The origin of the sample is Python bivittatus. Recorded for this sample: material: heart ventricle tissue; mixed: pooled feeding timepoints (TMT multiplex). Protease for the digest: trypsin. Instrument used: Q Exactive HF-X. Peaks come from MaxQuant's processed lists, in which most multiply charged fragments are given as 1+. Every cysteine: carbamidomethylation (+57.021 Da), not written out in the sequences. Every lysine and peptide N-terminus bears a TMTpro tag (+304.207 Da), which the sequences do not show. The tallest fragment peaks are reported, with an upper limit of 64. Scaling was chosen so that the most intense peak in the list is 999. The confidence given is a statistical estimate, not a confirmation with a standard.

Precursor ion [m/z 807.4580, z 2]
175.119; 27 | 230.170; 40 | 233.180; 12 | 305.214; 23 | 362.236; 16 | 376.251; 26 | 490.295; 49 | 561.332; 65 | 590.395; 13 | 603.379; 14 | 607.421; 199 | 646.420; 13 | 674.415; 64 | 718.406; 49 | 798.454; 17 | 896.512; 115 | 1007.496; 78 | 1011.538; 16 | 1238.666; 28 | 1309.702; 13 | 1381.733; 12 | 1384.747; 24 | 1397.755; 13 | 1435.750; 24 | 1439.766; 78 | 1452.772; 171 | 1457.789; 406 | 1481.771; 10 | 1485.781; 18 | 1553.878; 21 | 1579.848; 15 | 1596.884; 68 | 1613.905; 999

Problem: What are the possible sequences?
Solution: ANIDSSDKR - high

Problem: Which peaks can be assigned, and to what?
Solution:
ion	m/z
y1	175.12
cleaved tag	305.21
b1	376.25
b2	490.30
y2-NH3	590.40
b3	603.38
y2	607.42
b4	718.41
prec-H2O^2	798.45
y5	896.51
b7	1007.50
y6	1011.54
y8	1238.67
prec	1613.91

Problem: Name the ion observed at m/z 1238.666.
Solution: At m/z 1238.666 the ion is y8, which denotes the last 8 residues (NIDSSDKR), charge 1+.